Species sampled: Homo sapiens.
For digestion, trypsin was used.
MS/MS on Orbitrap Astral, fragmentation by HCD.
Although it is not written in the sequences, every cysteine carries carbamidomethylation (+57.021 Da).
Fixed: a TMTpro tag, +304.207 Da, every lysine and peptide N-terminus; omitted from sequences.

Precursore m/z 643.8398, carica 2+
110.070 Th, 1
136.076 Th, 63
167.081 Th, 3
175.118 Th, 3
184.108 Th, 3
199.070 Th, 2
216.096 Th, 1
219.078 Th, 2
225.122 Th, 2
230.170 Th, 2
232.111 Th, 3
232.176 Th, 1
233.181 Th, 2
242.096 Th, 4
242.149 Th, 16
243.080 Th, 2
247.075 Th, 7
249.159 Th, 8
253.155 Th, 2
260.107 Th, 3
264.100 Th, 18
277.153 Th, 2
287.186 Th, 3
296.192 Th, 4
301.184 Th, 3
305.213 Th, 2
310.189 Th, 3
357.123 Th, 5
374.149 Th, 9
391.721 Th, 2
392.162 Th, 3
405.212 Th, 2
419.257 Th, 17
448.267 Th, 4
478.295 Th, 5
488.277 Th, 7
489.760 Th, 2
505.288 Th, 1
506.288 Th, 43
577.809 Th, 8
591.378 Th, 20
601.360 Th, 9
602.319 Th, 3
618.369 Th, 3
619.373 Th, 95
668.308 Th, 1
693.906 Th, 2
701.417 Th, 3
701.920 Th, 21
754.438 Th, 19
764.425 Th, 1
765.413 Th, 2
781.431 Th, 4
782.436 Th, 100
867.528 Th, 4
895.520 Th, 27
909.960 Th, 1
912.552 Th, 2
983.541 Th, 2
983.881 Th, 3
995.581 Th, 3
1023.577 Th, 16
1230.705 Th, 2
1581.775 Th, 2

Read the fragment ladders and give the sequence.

With a charge of 2+, the precursor at m/z 643.8398 amounts to 1285.665 Da as a neutral molecule.

y ions, from the C-terminus, starting at water plus a proton (19.018):
y2 264.100: +245.082 = a gap (could be M + N, in either order)
y3 392.162: +128.062 = Q
y5 668.308: +276.146 = a gap (could be L/I + Y, in either order)
Last y ion to whole peptide (MH+): 618.36 = a gap (could be Q + W, after taking off the terminal +304.21, in either order)

The b ladder begins at 1.007 (a proton) and is read from the N-terminus:
b1 419.257: +418.250 = N with the terminal +304.21
b2 506.288: +87.031 = S
b3 619.373: +113.085 = L/I
b4 782.436: +163.063 = Y
b5 895.520: +113.084 = L/I
b6 1023.577: +128.057 = Q
MH+ - H2O - last b ion: 245.08 = a gap (could be M + N, in either order)

Reading, N- to C-terminus: NSLYLQ(245.082 Da) (unresolved stretches are given as masses). Any L could be I.

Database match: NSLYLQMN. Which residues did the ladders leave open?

The gap of 245.082 is MN, calculated 245.083.
Its calculated mass is 1285.666 Da, and the precursor gives 1285.665.

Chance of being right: 0.99
Peak annotations: 136.076 (Y immonium), 232.111 (int(QM-CO)), 242.149 (int(LQ)), 247.075 (y2-NH3), 249.159 (int(LY-CO)), 260.107 (int(QM)), 264.100 (y2), 277.153 (int(LY)), 305.213 (whole tag), 374.149 (y3-H2O), 392.162 (y3), 405.212 (int(YLQ)), 419.257 (b1), 478.295 (a2), 488.277 (b2-H2O), 506.288 (b2), 591.378 (a3), 601.360 (b3-H2O), 619.373 (b3), 668.308 (y5), 754.438 (a4), 764.425 (b4-H2O), 765.413 (b4-NH3), 782.436 (b4), 867.528 (a5), 895.520 (b5), 995.581 (a6), 1023.577 (b6)